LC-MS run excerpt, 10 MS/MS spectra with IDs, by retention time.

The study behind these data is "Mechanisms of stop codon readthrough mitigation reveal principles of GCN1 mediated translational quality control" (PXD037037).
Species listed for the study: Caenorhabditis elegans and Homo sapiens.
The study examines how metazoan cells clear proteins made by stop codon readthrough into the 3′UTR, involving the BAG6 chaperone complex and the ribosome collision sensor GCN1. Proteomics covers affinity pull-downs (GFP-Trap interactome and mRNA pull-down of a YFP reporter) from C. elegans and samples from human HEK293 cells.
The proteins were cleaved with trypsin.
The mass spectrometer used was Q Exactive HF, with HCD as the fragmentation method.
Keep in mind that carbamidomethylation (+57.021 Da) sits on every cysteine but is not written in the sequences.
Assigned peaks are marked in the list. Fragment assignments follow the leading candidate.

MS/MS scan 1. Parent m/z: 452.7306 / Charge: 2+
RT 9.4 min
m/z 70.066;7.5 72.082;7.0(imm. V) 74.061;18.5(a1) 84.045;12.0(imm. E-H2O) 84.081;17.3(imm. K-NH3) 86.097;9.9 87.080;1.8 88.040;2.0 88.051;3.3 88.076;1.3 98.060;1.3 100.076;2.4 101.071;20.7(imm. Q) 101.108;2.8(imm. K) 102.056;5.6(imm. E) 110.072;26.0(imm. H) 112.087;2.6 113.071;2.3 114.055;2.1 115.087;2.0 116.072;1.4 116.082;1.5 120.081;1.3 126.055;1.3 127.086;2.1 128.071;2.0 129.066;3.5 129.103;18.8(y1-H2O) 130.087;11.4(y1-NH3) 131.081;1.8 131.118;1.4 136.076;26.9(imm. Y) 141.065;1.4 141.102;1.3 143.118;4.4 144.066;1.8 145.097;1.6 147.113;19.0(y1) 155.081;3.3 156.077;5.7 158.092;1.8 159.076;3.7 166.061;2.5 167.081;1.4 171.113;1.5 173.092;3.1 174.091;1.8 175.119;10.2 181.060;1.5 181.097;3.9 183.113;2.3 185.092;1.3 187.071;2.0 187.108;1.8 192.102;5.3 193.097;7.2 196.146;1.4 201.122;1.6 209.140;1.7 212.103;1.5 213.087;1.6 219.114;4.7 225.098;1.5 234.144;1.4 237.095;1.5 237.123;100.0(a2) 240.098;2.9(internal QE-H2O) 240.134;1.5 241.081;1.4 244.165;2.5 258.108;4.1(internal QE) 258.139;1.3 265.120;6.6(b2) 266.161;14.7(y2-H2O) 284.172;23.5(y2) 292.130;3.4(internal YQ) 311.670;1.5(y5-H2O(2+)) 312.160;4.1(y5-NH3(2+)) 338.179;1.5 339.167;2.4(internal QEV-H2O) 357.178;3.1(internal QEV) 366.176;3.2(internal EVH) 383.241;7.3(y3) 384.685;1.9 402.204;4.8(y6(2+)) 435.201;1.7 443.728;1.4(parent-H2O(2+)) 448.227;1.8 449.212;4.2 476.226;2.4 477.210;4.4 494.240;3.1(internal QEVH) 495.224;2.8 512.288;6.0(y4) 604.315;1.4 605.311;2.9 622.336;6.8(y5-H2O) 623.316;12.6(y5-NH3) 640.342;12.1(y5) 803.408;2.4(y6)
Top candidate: TYQEVHK
Conf.: secure, 99%

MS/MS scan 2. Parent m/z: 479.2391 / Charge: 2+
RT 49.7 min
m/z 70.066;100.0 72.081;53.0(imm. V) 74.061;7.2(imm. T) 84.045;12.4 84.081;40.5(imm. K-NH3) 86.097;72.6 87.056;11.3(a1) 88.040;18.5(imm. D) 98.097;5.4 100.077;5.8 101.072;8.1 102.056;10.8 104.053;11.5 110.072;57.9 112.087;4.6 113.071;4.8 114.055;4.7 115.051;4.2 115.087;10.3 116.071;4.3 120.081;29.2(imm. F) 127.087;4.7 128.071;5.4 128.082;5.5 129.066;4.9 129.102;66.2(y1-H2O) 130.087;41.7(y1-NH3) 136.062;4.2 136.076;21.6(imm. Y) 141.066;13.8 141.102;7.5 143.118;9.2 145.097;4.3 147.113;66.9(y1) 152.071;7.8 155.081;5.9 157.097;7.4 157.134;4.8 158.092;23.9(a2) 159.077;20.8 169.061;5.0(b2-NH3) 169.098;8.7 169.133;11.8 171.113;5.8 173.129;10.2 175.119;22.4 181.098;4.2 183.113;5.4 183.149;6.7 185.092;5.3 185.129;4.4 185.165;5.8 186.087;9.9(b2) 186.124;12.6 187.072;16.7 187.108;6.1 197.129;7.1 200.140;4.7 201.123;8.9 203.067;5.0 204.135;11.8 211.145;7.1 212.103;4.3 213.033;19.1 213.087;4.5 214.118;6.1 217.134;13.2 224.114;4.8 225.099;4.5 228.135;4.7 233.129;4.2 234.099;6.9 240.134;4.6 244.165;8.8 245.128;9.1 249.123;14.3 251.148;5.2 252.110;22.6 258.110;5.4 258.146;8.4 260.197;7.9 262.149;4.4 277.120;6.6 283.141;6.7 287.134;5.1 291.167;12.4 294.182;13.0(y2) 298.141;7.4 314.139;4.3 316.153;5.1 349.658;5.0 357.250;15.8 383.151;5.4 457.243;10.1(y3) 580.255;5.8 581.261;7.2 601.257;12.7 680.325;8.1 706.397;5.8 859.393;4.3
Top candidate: NADTVYFK
Conf.: probable, 85%
Apparently also in the isolation window: GGHMFAPLK, 2+, precursor 479.25. Ions: 115.051 -> b2; 252.110 -> b3; 260.197 -> y2; 357.250 -> y3; 383.151 -> b4; 601.257 -> b6; 706.397 -> y6

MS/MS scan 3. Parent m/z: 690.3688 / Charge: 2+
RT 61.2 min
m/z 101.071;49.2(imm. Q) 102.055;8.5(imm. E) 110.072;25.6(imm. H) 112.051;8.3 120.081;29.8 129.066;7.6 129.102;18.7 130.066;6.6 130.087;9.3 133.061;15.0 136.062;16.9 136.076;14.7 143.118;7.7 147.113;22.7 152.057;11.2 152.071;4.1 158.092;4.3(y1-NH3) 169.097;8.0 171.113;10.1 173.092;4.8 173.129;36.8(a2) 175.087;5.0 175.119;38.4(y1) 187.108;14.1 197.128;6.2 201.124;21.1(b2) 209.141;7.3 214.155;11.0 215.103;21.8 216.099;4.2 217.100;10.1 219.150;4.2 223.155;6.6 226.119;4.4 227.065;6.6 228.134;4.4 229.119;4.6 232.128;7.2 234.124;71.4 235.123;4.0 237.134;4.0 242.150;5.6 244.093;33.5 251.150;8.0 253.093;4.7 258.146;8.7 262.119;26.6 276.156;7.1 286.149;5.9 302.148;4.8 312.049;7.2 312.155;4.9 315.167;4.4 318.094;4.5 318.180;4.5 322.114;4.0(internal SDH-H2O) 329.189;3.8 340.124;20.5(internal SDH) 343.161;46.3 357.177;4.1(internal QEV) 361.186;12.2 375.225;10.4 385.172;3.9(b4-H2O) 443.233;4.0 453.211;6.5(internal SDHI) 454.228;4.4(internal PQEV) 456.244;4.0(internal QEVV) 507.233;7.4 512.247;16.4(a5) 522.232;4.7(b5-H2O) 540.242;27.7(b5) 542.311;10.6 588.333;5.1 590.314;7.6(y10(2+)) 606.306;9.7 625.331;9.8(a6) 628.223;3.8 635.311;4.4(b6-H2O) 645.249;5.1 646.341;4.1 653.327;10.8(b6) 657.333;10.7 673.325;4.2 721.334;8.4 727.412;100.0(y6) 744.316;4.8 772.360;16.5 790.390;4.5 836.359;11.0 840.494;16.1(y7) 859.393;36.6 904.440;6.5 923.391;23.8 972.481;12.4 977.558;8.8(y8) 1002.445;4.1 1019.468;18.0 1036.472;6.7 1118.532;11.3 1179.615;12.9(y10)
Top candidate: TVSDHIPQEVVR
Conf.: probable, 90%

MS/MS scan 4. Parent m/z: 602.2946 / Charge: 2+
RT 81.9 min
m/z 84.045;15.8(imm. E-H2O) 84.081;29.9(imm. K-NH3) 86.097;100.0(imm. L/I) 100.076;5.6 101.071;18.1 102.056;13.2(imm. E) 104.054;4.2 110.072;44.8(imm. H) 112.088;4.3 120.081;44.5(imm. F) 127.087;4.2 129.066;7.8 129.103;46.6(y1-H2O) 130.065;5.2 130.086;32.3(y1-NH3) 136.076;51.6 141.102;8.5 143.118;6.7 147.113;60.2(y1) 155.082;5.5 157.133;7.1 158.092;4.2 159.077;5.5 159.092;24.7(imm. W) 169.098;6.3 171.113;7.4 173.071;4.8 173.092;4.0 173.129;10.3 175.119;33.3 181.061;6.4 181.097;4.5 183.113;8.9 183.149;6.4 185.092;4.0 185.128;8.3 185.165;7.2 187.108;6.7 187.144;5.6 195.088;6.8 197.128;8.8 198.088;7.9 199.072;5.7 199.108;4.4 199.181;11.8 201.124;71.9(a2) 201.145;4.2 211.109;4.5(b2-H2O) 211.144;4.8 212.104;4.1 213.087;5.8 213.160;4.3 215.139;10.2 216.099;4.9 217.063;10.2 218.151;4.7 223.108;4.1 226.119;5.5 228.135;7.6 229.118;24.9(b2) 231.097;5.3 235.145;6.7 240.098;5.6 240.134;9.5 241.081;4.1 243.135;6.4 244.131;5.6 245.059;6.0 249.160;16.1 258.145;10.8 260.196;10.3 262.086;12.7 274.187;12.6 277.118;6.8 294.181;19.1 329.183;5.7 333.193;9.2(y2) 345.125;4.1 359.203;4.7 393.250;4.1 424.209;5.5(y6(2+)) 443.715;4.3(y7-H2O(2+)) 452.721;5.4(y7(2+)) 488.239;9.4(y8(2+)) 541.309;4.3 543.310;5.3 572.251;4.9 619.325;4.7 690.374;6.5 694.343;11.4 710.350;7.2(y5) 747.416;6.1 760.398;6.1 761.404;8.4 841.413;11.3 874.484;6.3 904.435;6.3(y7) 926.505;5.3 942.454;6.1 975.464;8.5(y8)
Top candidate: DLAGHTEFWK
Conf.: secure, 99%

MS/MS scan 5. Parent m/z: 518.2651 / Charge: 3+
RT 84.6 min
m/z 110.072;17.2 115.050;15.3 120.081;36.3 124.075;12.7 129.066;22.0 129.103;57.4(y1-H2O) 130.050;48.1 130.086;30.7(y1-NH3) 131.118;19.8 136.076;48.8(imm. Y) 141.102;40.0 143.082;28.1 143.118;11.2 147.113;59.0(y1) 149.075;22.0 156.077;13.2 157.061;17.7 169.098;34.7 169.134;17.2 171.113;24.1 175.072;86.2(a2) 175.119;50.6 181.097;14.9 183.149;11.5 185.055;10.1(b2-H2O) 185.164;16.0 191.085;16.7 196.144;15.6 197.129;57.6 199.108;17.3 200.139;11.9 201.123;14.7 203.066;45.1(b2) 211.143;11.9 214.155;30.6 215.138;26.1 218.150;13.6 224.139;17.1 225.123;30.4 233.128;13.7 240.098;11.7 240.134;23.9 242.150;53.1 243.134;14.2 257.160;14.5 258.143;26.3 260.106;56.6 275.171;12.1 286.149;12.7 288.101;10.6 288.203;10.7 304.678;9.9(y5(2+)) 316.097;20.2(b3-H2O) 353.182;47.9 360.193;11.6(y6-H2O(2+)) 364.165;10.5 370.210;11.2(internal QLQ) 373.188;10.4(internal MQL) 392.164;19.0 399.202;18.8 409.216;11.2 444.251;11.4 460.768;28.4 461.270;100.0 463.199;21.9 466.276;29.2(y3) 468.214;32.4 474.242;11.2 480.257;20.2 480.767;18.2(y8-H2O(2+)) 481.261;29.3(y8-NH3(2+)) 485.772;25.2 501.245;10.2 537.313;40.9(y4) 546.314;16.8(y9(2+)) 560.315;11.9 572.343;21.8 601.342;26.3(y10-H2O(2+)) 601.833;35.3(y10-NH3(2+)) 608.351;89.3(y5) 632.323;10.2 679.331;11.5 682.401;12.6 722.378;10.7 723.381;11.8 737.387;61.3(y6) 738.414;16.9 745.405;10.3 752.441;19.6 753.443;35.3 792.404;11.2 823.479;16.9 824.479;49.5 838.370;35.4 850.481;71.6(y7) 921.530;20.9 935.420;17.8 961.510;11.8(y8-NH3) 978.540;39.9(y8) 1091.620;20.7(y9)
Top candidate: DSMQLQLEAAYRK
Conf.: secure, 99%

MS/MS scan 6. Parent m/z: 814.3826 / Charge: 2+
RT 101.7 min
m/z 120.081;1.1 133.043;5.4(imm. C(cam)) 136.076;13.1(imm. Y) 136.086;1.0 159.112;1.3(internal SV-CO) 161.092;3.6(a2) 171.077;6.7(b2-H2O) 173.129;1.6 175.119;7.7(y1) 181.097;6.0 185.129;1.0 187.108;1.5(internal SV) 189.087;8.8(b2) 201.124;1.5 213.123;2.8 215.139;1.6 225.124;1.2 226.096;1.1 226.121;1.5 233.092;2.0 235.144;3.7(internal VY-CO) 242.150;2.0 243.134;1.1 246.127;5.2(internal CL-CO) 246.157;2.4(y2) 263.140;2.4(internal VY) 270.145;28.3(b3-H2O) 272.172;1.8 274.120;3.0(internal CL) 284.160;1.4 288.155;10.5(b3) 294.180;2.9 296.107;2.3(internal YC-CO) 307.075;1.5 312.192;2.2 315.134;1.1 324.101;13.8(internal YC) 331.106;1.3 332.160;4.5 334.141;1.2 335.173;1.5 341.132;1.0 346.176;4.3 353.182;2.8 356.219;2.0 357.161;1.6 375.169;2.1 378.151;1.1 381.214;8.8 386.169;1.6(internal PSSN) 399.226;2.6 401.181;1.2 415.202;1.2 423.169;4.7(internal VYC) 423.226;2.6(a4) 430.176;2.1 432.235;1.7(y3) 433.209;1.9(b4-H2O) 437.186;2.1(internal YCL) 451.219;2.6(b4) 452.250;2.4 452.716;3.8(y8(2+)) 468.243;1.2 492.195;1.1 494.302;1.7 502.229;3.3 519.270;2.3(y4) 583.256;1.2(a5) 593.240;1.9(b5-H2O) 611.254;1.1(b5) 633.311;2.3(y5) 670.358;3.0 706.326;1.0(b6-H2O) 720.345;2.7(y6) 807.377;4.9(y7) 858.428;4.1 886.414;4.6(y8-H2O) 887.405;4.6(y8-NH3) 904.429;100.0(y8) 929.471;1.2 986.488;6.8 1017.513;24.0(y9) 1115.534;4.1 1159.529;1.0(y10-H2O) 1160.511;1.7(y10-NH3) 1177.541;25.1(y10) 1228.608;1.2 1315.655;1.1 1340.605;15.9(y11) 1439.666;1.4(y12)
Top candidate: TSVYCLPSSNSWAR
Conf.: secure, 99%

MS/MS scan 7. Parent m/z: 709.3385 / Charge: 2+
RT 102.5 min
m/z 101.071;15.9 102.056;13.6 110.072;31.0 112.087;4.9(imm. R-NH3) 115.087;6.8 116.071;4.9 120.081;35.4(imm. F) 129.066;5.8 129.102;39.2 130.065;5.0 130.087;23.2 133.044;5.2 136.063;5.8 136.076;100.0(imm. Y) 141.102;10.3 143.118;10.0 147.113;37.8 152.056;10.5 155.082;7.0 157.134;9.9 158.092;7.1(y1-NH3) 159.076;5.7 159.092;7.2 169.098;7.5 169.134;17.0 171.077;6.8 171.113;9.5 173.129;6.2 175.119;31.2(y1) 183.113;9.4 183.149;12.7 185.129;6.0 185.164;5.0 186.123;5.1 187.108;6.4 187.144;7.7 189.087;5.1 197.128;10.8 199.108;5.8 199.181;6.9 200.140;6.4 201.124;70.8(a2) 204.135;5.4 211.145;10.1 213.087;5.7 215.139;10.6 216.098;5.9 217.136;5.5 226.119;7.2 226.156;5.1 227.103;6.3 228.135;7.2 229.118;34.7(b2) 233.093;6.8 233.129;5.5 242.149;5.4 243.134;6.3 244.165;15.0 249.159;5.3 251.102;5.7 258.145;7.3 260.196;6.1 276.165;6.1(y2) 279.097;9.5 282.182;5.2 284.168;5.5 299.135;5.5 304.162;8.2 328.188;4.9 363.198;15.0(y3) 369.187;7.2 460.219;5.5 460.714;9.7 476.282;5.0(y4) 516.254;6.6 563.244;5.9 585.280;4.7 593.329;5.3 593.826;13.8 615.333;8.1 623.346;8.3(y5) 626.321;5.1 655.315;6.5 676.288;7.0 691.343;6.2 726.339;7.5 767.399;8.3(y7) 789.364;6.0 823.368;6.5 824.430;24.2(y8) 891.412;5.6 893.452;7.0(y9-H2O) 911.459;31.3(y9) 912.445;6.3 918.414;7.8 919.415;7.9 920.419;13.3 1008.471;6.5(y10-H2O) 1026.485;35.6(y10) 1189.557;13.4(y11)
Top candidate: DLYDSGGSFISTR
Conf.: secure, 99%

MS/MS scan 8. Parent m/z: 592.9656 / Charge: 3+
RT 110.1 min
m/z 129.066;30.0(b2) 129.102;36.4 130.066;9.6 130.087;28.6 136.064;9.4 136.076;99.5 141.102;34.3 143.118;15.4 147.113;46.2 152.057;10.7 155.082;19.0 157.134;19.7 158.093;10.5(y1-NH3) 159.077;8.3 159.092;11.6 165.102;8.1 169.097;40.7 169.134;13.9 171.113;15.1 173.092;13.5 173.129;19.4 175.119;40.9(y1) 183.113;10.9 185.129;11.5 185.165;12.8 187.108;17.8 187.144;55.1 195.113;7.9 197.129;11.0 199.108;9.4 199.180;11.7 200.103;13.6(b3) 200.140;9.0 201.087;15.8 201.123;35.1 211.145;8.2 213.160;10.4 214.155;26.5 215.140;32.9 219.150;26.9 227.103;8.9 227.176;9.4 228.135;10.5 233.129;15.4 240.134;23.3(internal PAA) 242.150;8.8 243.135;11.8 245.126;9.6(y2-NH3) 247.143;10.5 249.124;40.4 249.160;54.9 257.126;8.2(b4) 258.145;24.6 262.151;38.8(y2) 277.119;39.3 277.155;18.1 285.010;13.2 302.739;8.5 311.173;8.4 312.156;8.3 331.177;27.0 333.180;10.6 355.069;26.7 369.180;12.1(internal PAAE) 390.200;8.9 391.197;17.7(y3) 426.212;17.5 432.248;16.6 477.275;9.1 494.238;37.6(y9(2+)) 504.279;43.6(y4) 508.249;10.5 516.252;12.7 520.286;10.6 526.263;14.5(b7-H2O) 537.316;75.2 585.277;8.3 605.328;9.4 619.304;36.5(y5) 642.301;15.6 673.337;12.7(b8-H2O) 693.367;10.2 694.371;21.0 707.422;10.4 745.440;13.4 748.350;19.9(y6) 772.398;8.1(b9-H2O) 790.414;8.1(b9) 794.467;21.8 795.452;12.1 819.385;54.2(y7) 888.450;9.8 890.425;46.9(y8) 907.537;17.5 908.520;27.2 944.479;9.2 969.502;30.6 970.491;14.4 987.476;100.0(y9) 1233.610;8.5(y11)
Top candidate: GAAGSTVFVPAAEDIESR
Conf.: secure, 99%

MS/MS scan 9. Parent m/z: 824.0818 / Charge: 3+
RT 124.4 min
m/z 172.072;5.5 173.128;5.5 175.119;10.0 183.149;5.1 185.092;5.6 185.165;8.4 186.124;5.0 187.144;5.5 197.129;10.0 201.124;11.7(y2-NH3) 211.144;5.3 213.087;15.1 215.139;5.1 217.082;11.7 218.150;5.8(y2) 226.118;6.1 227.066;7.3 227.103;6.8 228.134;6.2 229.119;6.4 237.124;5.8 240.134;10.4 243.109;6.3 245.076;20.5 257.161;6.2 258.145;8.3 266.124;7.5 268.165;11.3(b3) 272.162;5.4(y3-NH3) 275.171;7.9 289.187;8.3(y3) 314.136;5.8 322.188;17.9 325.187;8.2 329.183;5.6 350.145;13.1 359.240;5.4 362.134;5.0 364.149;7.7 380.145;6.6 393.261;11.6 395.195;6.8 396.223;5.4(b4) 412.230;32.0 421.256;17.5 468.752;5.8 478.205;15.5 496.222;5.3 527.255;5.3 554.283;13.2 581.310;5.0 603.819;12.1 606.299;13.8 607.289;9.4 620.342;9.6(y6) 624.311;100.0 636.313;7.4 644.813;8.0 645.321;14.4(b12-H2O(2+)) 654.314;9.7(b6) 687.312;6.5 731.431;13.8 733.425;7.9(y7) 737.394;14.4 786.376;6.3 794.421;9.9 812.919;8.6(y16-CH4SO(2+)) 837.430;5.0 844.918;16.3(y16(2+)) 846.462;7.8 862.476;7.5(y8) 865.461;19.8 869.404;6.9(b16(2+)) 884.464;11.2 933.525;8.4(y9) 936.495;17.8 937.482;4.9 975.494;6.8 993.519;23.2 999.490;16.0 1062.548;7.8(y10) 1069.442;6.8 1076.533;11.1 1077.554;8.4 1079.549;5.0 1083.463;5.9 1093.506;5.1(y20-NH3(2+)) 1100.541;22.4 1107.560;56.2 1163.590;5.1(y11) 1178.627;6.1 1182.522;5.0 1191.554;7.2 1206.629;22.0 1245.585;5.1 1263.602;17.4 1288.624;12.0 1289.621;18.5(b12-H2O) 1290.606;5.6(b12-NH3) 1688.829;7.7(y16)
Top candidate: APVQEEKPPAEMTEAEIAM[Oxidation]LAAK
Conf.: secure, 99%
Apparently also in the isolation window: VLAHPEFAAGNVYTDFIPDHQK, 3+, precursor 823.74. Ions: 275.171 -> y2; 412.230 -> y3; 421.256 -> b4; 527.255 -> y4; 624.311 -> y5; 737.394 -> y6; 794.421 -> b7; 865.461 -> b8; 884.464 -> y7; 936.495 -> b9; 993.519 -> b10; 999.490 -> y8; 1100.541 -> y9; 1107.560 -> b11; 1206.629 -> b12; 1263.602 -> y10

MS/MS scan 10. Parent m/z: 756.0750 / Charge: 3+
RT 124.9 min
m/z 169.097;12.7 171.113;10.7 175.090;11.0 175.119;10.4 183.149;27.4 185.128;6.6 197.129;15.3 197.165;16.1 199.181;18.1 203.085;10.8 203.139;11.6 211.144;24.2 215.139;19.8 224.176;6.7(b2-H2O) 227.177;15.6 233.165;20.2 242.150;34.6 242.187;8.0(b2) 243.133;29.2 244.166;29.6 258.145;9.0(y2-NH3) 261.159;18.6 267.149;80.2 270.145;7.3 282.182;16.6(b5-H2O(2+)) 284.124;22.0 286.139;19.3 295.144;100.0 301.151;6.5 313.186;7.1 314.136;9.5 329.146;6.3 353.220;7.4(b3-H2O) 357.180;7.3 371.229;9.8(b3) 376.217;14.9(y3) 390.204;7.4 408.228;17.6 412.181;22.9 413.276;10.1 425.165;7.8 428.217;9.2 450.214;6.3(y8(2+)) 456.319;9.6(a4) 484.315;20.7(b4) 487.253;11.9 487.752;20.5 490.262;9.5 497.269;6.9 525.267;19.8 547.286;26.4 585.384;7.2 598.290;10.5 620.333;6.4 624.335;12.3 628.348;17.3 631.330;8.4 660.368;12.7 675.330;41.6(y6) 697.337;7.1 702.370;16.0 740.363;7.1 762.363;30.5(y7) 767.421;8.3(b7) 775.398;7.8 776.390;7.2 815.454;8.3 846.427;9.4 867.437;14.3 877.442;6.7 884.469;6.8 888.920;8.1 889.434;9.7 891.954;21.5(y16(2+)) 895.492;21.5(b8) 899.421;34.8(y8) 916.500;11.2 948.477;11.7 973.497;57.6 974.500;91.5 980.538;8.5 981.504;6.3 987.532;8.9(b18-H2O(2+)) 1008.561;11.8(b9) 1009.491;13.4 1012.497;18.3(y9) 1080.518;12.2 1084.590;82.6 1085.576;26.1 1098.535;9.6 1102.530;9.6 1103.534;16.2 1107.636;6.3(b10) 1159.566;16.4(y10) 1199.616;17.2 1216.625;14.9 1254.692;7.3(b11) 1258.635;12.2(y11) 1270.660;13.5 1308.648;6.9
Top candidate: KLELPADQIVFLHSPSDTQK
Conf.: secure, 99%
Apparently also in the isolation window: AAVADPATLAAWAQR, 2+, precursor 756.40. Ions: 175.119 -> y1; 242.150 -> b3; 313.186 -> b4; 525.267 -> b6; 631.330 -> y5; 702.370 -> y6; 815.454 -> y7; 916.500 -> y8; 1084.590 -> y10; 1199.616 -> y11; 1270.660 -> y12